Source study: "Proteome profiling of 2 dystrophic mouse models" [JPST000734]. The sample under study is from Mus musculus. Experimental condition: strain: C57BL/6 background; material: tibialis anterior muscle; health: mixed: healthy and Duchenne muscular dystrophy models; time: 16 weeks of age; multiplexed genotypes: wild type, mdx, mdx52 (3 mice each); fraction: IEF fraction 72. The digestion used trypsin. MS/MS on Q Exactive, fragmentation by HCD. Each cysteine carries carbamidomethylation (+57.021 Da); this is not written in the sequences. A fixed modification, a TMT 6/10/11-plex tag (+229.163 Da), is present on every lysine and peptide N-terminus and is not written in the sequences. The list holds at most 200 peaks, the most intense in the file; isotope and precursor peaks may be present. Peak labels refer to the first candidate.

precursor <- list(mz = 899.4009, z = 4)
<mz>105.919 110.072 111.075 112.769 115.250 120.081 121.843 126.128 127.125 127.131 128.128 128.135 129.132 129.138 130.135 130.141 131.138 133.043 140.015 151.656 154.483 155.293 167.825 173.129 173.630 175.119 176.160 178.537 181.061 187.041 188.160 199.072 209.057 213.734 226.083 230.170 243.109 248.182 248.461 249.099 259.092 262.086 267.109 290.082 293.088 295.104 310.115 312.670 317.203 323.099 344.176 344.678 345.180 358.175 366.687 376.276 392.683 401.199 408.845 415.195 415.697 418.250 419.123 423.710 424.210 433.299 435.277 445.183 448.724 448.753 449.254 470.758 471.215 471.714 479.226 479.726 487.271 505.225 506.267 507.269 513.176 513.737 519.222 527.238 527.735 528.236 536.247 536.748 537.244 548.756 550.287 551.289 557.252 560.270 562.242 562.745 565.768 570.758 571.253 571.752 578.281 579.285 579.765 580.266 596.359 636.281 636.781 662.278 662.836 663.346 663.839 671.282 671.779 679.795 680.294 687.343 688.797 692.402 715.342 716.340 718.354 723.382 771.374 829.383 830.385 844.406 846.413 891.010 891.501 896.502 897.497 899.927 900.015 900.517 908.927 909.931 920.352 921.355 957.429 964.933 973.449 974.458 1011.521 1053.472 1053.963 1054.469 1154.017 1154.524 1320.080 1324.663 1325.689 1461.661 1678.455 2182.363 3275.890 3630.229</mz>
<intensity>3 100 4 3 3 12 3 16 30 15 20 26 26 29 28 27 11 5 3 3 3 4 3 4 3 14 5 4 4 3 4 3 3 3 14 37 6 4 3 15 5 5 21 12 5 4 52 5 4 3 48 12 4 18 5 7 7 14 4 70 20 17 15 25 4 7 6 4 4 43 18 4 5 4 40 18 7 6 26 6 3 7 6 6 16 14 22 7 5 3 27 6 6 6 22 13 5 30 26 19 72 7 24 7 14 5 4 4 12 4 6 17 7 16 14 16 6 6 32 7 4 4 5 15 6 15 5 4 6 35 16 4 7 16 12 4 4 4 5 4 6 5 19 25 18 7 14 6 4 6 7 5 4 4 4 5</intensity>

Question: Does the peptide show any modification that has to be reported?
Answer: No, there is none to report.

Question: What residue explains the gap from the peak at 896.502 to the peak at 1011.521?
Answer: Subtraction gives 115.019, which matches the residue mass of aspartate (D) (115.027).

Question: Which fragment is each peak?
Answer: 110.072: Imm-H | 111.075: Imm-H isotope | 120.081: Imm-F | 126.128: reporter ion | 127.125: reporter ion | 127.131: reporter ion | 128.128: reporter ion | 128.135: reporter ion | 129.132: reporter ion | 129.138: reporter ion | 130.135: reporter ion | 130.141: reporter ion | 131.138: reporter ion | 133.043: Imm-C(cam) | 175.119: y1 | 230.170: whole tag | 243.109: internal NQ | 259.092: internal EE | 262.086: internal TC | 290.082: internal CE | 317.203: b1 | 358.175: b4^2 | 415.195: b5^2 | 415.697: b5^2 isotope | 418.250: b2 | 419.123: internal CEE | 448.753: y5^2 | 449.254: y5^2 isotope | 479.226: b6^2 | 479.726: b6^2 isotope | 506.267: y6^2 | 527.238: b7-H2O^2 | 527.735: b7-NH3^2 | 528.236: b7-NH3^2 isotope | 536.247: b7^2 | 536.748: b7^2 isotope | 550.287: a3 | 551.289: a3 isotope | 560.270: b3-H2O | 570.758: b8-H2O^2 | 571.253: b8-NH3^2 | 571.752: b8-NH3^2 isotope | 578.281: b3 | 579.285: b3 isotope | 579.765: b8^2 | 580.266: b8^2 isotope | 636.281: b9-H2O^2 | 636.781: b9-H2O^2 isotope | 679.795: b10-H2O^2 | 680.294: b10-H2O^2 isotope | 687.343: a4 | 688.797: b10^2 | 715.342: b4 | 716.340: b4 isotope | 718.354: y10-H2O^2 | 829.383: b5 | 830.385: b5 isotope | 844.406: y12^2 | 896.502: y5 | 908.927: y13^2 | 964.933: y14-NH3^2 | 973.449: y14^2 | 1011.521: y6 | 1053.472: y15^2

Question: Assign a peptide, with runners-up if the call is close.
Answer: STCHNQNSMSICEEFSQQADDKGCFR
Estimated probability: 99%

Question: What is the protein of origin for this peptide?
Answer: Pregnancy zone protein (Pzp, Q61838), residues 275 to 300.